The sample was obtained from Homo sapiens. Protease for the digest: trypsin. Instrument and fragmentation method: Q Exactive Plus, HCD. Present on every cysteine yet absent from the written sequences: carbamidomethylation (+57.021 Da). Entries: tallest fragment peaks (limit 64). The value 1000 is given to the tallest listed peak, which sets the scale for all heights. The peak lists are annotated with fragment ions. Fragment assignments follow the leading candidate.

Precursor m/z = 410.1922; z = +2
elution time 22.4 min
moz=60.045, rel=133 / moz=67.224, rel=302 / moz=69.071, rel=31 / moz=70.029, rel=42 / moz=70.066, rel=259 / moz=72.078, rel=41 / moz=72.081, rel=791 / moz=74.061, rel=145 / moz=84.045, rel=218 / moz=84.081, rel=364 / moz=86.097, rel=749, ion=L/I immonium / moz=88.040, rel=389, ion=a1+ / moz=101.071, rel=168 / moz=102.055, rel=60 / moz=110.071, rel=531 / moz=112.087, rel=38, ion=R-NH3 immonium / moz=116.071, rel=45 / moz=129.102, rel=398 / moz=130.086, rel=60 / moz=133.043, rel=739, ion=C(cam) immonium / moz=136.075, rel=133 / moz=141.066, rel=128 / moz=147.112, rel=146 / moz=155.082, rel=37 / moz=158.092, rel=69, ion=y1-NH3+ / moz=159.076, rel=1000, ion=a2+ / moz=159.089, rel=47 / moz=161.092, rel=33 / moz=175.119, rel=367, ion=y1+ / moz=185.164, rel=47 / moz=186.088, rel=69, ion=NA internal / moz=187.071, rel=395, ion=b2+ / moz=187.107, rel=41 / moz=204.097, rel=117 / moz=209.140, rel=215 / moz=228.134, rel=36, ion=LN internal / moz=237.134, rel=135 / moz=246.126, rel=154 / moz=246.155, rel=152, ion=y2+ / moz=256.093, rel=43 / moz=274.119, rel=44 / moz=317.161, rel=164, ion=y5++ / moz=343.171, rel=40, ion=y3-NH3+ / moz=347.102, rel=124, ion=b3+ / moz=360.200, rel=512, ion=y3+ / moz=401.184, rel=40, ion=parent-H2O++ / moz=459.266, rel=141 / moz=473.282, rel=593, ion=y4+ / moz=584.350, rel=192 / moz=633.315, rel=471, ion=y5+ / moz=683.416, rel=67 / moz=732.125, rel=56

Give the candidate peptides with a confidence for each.
#1 DACLNAR | 99%

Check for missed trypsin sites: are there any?
Zero.

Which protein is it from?
Sarcoplasmic/endoplasmic reticulum calcium ATPase 2 (ATP2A2, P16615), residues 667 to 673.